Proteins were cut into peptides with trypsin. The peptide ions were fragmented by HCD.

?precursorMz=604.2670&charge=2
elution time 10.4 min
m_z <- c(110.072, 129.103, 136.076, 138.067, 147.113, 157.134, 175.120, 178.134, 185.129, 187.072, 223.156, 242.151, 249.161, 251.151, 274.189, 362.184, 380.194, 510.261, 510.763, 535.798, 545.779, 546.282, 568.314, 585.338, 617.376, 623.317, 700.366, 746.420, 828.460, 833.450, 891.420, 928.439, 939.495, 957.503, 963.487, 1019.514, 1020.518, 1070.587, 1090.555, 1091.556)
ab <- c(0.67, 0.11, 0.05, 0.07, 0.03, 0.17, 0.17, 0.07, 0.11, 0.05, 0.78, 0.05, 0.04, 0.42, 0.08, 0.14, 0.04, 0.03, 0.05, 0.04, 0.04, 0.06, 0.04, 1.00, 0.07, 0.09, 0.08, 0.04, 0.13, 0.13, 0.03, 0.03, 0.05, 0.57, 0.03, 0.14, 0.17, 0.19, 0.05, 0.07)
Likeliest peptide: (ac)-M(ox)ENKEEDVR
Certainty: probable, 90%
Molecular formula: C47H78N14O21S; Calculated mass: 1206.5187 Da; Intensity explained: 4%; Bonds covered: 2 of 8; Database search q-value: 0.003; Measured neutral mass: 1206.519 Da
Fragment matches: 175.120 [y1]; 274.189 [y2]